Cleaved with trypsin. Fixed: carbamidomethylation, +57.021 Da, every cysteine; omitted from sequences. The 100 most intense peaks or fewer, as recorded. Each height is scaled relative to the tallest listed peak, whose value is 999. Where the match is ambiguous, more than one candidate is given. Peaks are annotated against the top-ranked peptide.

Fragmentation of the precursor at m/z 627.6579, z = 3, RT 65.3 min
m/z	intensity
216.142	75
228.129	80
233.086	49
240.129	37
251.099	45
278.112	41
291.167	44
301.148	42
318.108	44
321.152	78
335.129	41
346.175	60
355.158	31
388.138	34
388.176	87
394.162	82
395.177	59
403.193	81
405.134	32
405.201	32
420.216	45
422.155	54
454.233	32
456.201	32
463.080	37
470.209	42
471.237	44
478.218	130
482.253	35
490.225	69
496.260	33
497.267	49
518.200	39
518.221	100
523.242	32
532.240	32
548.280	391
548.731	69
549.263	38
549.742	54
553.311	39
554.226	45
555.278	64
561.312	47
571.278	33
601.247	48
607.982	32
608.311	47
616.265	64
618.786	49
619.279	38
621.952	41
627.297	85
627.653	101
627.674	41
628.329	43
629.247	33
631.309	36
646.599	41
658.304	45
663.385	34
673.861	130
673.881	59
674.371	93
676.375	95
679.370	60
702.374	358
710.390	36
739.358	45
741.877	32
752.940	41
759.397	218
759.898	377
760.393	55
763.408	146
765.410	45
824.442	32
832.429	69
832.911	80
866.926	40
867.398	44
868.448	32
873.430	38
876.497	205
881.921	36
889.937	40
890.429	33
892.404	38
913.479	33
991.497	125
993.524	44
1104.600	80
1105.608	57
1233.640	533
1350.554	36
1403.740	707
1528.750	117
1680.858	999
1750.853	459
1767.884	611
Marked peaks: 548.280 y(4); 676.375 y(5) +K; 763.408 y(6) +S; 876.497 y(7) +L; 496.260 y(8)^2+ +D; 1104.600 y(9) +I; 1233.640 y(10) +E; 673.861 y(11)^2+ +I; 1403.740 y(12) +G; 702.374 y(12)^2+; 759.397 y(13)^2+ +N; 1680.858 y(14) +Y; 1767.884 y(15) +S; 608.311 y(10)-18^2+; 832.429 y(14)-17^2+; 1750.853 y(15)-17; 346.175 b(3)-18; 518.221 b(5)-17; 631.309 b(6)-17; 873.430 b(8)-17; 278.112 YN internal; 759.898 y(13)^2+ iso1; 760.393 y(13)^2+ iso2; 1105.608 y(9) iso1
Suggested sequence: ISYNGIEIDLSKPFER
Estimated confidence: secure
Mods: none
Precursor error: -8.6 ppm
Intensity explained: 60%
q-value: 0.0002